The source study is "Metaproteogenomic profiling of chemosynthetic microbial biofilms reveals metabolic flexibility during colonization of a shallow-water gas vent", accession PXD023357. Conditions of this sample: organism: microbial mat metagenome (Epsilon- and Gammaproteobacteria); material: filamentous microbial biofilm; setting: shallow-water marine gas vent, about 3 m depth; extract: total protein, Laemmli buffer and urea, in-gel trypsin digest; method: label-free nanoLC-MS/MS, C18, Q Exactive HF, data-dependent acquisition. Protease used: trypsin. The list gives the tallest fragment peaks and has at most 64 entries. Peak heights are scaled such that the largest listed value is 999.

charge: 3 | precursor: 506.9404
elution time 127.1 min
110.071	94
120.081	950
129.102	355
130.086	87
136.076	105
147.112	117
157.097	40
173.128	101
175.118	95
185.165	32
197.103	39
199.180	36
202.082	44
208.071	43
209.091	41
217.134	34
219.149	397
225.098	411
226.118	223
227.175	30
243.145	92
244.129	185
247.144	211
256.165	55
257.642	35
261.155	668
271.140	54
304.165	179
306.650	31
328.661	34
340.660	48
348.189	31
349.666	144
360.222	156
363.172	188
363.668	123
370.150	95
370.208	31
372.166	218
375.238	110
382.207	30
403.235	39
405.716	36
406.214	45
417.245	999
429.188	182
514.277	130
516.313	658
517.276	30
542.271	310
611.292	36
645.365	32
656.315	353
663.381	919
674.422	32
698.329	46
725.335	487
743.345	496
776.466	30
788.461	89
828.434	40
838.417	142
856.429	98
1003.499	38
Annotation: 147.112 -> y1 +K | 261.155 -> y2 +N | 360.222 -> y3 +V | 417.245 -> y4 +G | 516.313 -> y5 +V | 663.381 -> y6 +F | 776.466 -> y7 +L | 225.098 -> b2 +SH | 372.166 -> b3 +F | 429.188 -> b4 +G | 542.271 -> b5 +L | 656.315 -> b6 +N | 328.661 -> b6^2 | 743.345 -> b7 +S | 856.429 -> b8 +L | 1003.499 -> b9 +F | 129.102 -> y1-H2O | 130.086 -> y1-NH3 | 243.145 -> y2-H2O | 244.129 -> y2-NH3 | 725.335 -> b7-H2O | 363.172 -> b7-H2O^2 | 363.668 -> b7-NH3^2 | 838.417 -> b8-H2O | 197.103 -> a2 | 514.277 -> a5 | 828.434 -> a8 | 157.097 -> internal-VG | 202.082 -> internal-NS | 219.149 -> internal-FV-CO | 247.144 -> internal-FV | 256.165 -> internal-VGV | 271.140 -> internal-GVN | 304.165 -> internal-FVG | 348.189 -> internal-SLF | 370.208 -> internal-VGVN | 403.235 -> internal-FVGV | 110.071 -> H immonium | 120.081 -> F immonium
Suggested sequence: SHFGLNSLFVGVNK
Certainty: 50%
Runners-up: SHFGINSLFVGVNK, probability 50%
The sequence fits with Ile and with Leu.
Precursor neutral mass: 1517.799 Da